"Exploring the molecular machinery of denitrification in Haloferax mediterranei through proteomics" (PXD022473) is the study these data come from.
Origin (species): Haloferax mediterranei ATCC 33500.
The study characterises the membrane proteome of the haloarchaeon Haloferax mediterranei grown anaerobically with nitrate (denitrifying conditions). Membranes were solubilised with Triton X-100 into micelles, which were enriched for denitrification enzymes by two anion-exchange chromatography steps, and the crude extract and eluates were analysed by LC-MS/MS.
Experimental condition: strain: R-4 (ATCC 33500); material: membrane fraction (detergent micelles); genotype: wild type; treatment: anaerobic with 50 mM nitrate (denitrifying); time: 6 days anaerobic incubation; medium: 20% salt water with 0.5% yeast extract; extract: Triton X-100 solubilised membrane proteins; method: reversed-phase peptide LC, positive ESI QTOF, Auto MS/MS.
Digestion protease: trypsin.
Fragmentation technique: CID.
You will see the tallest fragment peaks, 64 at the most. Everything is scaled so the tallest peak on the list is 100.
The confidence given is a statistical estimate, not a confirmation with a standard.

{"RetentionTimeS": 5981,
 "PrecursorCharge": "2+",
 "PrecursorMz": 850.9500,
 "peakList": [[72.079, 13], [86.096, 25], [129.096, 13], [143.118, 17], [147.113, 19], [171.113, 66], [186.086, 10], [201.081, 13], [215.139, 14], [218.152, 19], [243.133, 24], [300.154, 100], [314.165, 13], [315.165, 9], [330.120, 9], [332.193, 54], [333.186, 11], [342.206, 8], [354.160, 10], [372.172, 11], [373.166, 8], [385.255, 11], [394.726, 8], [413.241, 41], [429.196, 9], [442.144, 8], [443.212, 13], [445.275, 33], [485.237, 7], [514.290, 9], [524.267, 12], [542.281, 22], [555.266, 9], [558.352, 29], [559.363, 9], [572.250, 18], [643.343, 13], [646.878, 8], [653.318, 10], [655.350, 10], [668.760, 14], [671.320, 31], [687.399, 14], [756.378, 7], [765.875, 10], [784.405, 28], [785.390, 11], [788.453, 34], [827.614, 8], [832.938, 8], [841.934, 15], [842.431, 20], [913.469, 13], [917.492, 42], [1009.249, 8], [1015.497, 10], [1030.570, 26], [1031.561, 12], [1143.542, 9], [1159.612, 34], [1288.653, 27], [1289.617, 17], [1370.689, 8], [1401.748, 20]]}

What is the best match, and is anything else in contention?
VAELEELETELLNAK
Est. probability: 0.99

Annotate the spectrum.
147.113 y1 | 218.152 y2 | 332.193 y3 | 445.275 y4 | 558.352 y5 | 687.399 y6 | 788.453 y7 | 394.726 y7++ | 917.492 y8 | 1030.570 y9 | 1159.612 y10 | 1288.653 y11 | 1401.748 y12 | 171.113 b2 | 300.154 b3 | 413.241 b4 | 542.281 b5 | 671.320 b6 | 784.405 b7 | 913.469 b8 | 1143.542 b10 | 315.165 y3-NH3 | 524.267 b5-H2O | 653.318 b6-H2O | 143.118 a2 | 514.290 a5 | 841.934 precursor-H2O++ | 842.431 precursor-NH3++ | 186.086 internal-NA | 215.139 internal-EL-CO | 243.133 internal-EL | 443.212 internal-AELE | 72.079 V immonium | 86.096 L/I immonium

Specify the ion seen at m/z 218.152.
Peak at m/z 218.152, assigned y2: the last 2 residues (AK), charge 1+.

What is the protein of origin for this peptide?
Large ribosomal subunit protein uL29 (rpmC, I3R7Q2), residues 18 to 32.